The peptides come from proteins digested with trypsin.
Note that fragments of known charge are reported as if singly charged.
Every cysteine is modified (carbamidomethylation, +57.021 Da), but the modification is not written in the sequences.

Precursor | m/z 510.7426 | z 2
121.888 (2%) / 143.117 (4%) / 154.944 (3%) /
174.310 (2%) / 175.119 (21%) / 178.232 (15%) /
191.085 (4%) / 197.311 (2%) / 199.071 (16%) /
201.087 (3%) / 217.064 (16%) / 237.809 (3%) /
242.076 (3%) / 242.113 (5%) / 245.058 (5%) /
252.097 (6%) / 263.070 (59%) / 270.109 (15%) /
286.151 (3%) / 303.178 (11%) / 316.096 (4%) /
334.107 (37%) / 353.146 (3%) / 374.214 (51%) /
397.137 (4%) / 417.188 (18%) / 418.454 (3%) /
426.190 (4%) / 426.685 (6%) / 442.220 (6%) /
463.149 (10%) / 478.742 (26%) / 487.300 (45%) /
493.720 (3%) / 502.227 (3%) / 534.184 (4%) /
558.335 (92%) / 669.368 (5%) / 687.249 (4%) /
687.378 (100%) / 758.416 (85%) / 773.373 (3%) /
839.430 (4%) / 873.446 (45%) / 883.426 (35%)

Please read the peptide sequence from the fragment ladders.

At charge 2+, a precursor m/z of 510.7426 gives a neutral mass of 1019.471 Da.

The y series is read from the C-terminus and starts from water plus a proton (19.018):
y1 175.119: +156.101 = R
y2 303.178: +128.059 = Q
y3 374.214: +71.036 = A
y4 487.300: +113.086 = L/I
y5 558.335: +71.035 = A
y6 687.378: +129.043 = E
y7 758.416: +71.038 = A
y8 873.446: +115.030 = D
Beyond the last y ion, up to the whole peptide (MH+): 147.03 = M(+15.99)

b ladder, read from the N-terminal end, beginning with a proton (1.007):
b2 263.070: +262.063 = perhaps D + M(+15.99), or M + M (order unknown)
b3 334.107: +71.037 = A
b4 463.149: +129.042 = E
b5 534.184: +71.035 = A

Result: M(ox)DAEAIAQR, 1019.471 Da (calculated). Note that the steps do not separate L from I.

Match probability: 99%
Peaks accounted for: 175.119 = y1+ | 199.071 = b2-CH4SO+ | 201.087 = internal AE | 245.058 = b2-H2O+ | 263.070 = b2+ | 270.109 = b3-CH4SO+ | 286.151 = y2-NH3+ | 303.178 = y2+ | 316.096 = b3-H2O+ | 334.107 = b3+ | 374.214 = y3+ | 463.149 = b4+ | 478.742 = precursor-CH4SO++ | 487.300 = y4+ | 502.227 = precursor-NH3++ | 534.184 = b5+ | 558.335 = y5+ | 669.368 = y6-H2O+ | 687.378 = y6+ | 758.416 = y7+ | 873.446 = y8+